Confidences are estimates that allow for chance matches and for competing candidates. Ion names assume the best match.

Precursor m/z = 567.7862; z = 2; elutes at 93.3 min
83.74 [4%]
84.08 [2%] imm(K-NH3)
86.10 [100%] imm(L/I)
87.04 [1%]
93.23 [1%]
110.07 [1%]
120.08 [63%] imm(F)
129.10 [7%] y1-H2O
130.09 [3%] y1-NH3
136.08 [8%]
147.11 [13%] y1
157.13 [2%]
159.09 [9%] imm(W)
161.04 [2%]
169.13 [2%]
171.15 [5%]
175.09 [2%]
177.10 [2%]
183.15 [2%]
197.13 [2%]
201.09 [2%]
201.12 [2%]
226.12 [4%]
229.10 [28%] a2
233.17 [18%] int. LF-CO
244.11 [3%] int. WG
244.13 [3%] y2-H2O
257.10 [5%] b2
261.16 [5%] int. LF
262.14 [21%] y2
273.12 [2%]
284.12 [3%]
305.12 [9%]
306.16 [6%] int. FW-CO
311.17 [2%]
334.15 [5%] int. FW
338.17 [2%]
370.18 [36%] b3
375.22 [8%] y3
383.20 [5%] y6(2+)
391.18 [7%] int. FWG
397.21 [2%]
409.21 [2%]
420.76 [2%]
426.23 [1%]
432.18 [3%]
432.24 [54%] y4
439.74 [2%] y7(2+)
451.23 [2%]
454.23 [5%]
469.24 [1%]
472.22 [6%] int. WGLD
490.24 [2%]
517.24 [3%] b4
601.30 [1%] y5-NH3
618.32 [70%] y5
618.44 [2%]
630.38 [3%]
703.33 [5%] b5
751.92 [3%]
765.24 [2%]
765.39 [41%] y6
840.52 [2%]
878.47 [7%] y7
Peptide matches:
#1 C(+39.99)ILFWGLDK, 75%
#2 anything else, 25%

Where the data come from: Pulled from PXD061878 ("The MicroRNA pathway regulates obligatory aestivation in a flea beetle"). Organism: Psylliodes chrysocephalus. The sample: material: whole body, adult females (pool of 4). The protein sample was treated with trypsin for digestion. The peptide ions were fragmented by HCD; the mass spectrometer was Q Exactive.